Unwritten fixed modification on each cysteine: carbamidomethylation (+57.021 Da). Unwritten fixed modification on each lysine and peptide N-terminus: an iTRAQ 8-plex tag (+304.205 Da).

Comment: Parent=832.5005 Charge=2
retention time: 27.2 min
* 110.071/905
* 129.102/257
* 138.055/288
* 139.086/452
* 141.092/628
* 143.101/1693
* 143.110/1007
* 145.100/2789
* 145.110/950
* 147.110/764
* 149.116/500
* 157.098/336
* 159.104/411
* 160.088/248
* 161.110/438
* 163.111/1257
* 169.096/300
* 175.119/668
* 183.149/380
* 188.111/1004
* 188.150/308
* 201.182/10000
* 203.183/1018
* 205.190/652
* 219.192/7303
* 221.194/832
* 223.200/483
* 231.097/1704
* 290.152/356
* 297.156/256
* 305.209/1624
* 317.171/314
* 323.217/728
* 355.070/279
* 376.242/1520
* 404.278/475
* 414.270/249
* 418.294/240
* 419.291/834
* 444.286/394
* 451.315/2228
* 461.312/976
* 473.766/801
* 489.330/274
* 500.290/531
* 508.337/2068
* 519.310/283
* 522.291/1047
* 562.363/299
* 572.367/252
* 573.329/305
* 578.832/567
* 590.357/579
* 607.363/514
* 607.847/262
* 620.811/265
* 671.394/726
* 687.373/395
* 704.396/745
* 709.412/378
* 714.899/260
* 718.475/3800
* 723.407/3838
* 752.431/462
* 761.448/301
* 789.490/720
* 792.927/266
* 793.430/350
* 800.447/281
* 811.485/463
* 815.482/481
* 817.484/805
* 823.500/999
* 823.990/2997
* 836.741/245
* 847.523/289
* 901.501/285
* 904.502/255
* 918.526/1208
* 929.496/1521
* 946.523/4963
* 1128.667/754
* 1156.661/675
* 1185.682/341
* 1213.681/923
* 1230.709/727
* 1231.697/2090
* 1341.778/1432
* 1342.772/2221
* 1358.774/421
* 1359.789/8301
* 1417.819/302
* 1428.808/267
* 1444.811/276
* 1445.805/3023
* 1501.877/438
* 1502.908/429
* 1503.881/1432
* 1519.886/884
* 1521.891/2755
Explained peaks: y1 +K (451.32); y2 +G (508.34); y4 +PL (718.48); y5 +E (847.52); b1 +R (461.31); b2 +E (590.36); b3 +N (704.40); b4 +L (817.48); b5 +E (946.52); b5++ (473.77); b6++ +P (522.29); b7 +L (1156.66); b7++ (578.83); b8 +G (1213.68); y8-H2O (1185.68); b2-NH3 (573.33); b3-NH3 (687.37); b4-NH3 (800.45); b5-NH3 (929.50); a2 (562.36); a4 (789.49); a5 (918.53); a7 (1128.67); precursor-H2O++ (823.50); precursor-NH3++ (823.99)
Hits:
1) RENLEPLGK	99%
PTMs: only the fixed ones
Elemental formula: C59[13C]14H126N20[15N]2O21
Theoretical neutral mass: 1662.9878 Da
Matched intensity: 27%
Precursor neutral mass: 1662.986 Da
Specificity: one end was not made by the enzyme

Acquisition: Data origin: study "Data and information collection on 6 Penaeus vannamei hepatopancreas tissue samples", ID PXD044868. Organism: Penaeus vannamei. Sample details: material: hepatopancreas; treatment: white spot syndrome virus infection; time: 12 h post infection. Peptides were produced with trypsin as the protease. Data were collected on Q Exactive HF.